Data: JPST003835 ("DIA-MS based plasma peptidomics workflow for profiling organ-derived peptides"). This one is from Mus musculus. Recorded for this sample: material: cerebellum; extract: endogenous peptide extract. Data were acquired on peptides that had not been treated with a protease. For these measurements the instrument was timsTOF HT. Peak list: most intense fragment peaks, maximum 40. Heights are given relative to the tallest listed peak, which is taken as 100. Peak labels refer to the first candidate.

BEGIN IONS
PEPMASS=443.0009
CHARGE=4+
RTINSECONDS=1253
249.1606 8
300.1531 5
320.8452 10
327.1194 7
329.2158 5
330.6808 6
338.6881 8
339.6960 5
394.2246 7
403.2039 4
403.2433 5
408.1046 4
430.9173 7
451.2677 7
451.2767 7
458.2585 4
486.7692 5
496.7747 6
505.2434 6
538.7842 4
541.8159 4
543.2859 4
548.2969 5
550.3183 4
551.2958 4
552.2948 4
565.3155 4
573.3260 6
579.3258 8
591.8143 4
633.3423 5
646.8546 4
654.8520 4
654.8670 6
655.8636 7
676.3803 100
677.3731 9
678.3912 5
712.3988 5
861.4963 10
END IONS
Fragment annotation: {"y5": 676.3803, "y7": 861.4963, "y4": 579.3258, "y3": 451.2677, "y6-NH3^2": 394.2246, "y8^2": 496.7747}
Interpretation: ALYIKSTMGKPQRLY [90%]
Modified residues: none | Elemental formula: C81H133N21O21S | Theoretical neutral mass: 1767.9706 Da | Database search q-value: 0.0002 | Stretches of unproven order: A1-T7, G9-K10, R13-Y15